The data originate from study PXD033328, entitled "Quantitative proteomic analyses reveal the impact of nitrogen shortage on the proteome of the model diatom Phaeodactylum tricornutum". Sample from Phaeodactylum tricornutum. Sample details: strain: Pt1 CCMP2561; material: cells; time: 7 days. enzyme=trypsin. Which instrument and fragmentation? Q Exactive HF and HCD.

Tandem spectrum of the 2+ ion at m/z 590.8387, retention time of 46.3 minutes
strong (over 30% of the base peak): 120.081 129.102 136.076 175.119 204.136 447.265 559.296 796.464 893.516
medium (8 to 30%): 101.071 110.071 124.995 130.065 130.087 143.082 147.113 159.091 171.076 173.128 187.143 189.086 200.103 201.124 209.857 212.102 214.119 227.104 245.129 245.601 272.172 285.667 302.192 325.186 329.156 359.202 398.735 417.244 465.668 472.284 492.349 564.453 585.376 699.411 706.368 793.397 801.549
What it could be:
- STVPPNILSPR (99%)
Share of listed intensity explained: 47%
Cleavages seen: 9 of 10
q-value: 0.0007
Observed mass: 1179.663 Da
Ions assigned: 171.076 = b2-H2O, 173.128 = TV-CO internal, 175.119 = y1, 189.086 = b2, 201.124 = TV internal, 212.102 = PN internal, 272.172 = y2, 325.186 = PNI internal, 359.202 = y3, 398.735 = y7++, 447.265 = y8++, 472.284 = y4, 585.376 = y5, 699.411 = y6, 796.464 = y7, 893.516 = y8